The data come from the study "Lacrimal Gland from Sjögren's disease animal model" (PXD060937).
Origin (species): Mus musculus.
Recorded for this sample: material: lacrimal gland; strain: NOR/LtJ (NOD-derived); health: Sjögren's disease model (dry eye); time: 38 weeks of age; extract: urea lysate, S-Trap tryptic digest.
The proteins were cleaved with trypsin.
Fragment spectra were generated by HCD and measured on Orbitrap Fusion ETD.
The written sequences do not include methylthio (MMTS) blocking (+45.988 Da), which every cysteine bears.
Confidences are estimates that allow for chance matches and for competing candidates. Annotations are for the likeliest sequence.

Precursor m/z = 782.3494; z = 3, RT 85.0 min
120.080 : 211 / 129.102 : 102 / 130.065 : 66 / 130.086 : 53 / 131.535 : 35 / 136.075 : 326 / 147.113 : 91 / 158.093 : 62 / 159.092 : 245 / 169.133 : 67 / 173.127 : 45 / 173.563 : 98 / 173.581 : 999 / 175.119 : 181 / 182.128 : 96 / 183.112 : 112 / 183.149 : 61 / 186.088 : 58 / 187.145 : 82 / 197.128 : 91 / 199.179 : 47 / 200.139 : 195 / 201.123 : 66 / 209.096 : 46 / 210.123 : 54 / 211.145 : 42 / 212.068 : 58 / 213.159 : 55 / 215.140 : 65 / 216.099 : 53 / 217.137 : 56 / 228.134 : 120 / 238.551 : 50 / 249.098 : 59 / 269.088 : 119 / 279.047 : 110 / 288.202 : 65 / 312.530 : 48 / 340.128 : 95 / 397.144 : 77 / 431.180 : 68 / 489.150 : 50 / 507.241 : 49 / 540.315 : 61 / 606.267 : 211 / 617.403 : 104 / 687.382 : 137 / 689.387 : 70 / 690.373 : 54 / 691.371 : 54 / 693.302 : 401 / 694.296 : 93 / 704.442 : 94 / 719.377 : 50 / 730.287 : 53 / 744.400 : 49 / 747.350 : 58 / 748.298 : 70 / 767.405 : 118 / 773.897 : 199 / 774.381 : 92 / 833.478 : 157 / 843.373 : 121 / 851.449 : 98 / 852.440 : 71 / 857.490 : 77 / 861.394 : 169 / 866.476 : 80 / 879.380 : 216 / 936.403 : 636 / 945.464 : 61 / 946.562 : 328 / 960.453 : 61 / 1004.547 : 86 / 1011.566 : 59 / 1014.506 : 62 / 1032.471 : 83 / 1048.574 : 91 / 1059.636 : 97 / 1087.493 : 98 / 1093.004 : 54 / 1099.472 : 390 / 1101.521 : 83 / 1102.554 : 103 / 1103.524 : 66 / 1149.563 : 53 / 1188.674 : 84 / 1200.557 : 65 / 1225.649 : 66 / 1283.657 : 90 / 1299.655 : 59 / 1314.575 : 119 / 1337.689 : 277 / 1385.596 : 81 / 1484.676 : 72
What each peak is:
- y1 +R, 175.119
- y5, 606.267
- y6 +S, 693.302
- y7 +W, 879.380
- y8 +G, 936.403
- y9 +Y, 1099.472
- y11 +SQ, 1314.575
- y12 +A, 1385.596
- y13 +V, 1484.676
- b2 +LT, 215.140
- b7, 748.298
- b8 +L, 861.394
- b9 +V, 960.453
- y1-NH3, 158.093
- y3-H2O(2+), 209.096
- y7-H2O(2+), 431.180
- b2-H2O, 197.128
- b7-H2O, 730.287
- b8-H2O, 843.373
- a2, 187.145
- immonium Y, 136.075
- immonium W, 159.092
Best match: LTESPCALVASQYGWSGNMER 99%
Formula: C99H153N27O33S3
Precursor error: -1.0 ppm
Intensity explained: 34%
Backbone bonds with an ion: 11 of 20
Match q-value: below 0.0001
Species: Mus musculus
Stretches of unproven order: L1-T2, E3-A7, S11-Q12, G17-E20